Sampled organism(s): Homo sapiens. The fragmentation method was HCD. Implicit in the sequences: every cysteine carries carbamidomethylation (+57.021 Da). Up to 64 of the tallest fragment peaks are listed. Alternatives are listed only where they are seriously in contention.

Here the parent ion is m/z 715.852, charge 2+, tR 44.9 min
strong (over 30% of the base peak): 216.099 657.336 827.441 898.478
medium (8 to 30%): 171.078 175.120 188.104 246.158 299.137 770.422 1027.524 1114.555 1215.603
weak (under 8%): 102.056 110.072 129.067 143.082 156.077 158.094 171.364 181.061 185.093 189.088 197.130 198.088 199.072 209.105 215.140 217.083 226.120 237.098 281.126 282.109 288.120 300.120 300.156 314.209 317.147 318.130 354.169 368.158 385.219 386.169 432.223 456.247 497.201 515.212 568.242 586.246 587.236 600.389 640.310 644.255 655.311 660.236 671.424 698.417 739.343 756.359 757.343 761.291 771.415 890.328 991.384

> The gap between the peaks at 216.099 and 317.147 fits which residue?
Peak-to-peak difference 101.048; matches threonine (T), residue mass 101.048.

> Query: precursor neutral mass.
Evaluating 2 × (m/z − 1.00728) gives 1429.689 Da.

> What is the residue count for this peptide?
14 residues long.

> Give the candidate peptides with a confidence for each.
1) NTTSEAGLPQGEAR, probability 99%

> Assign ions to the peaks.
102.056 = E immonium; 129.067 = int(AG); 158.094 = y1-NH3; 171.078 = int(TS-H2O); 175.120 = y1; 188.104 = a2; 189.088 = int(TS); 198.088 = b2-H2O; 199.072 = b2-NH3; 216.099 = b2; 217.083 = int(SE); 226.120 = int(PQ); 246.158 = y2; 288.120 = int(SEA); 299.137 = b3-H2O; 300.120 = b3-NH3; 317.147 = b3; 318.130 = int(TSE); 386.169 = b4-H2O; 432.223 = y4; 515.212 = b5-H2O; 586.246 = b6-H2O; 587.236 = b6-NH3; 640.310 = y6-NH3; 644.255 = b7-NH3; 657.336 = y6; 756.359 = b8-H2O; 757.343 = b8-NH3; 770.422 = y7; 827.441 = y8; 898.478 = y9; 1027.524 = y10; 1114.555 = y11; 1215.603 = y12